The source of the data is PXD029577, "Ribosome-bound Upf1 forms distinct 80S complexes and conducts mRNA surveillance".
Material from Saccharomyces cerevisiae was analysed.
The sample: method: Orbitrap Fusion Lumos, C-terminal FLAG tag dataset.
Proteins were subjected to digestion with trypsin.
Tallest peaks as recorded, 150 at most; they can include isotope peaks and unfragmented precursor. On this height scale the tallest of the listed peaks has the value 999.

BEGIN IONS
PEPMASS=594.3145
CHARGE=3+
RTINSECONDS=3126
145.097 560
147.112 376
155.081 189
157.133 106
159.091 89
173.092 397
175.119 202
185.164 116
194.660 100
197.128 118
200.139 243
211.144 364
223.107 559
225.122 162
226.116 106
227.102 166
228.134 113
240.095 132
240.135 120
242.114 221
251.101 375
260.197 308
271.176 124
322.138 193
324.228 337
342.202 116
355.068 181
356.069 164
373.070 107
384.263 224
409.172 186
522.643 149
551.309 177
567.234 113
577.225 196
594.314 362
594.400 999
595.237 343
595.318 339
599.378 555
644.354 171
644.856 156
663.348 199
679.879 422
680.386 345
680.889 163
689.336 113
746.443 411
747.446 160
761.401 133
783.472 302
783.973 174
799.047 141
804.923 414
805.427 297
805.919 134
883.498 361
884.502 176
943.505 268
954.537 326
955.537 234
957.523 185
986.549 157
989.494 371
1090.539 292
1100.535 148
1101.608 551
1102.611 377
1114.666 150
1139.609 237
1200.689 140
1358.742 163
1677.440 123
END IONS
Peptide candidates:
1. ATSYASVFAHFPELLK - very strong, 99%
Chemical formula: C85H125N19O23 | Bonds covered: 12 of 15 | Source protein: 25S rRNA (uridine(2843)-N(3))-methyltransferase (BMT6, Q12291) | Observed mass: 1779.922 Da | Order not shown by the fragments: A1-T2, P12-L14
Peak annotations: 145.10 a2, 147.11 y1, 155.08 b2-H2O, 173.09 b2, 223.11 int. SY-CO, 227.10 int. PE, 242.11 b3-H2O, 251.10 int. SY, 260.20 y2, 322.14 int. SYA, 409.17 int. SYAS, 551.31 y9++, 594.31 parent+++, 599.38 y5, 644.35 y11++, 644.86 y11++ isotope, 679.88 y12++, 680.39 y12++ isotope, 680.89 y12++ 2nd isotope, 746.44 y6, 747.45 y6 isotope, 761.40 y13++, 804.92 y14++, 805.43 y14++ isotope, 883.50 y7, 884.50 y7 isotope, 954.54 y8, 955.54 y8 isotope, 1101.61 y9, 1102.61 y9 isotope, 1200.69 y10, 1358.74 y12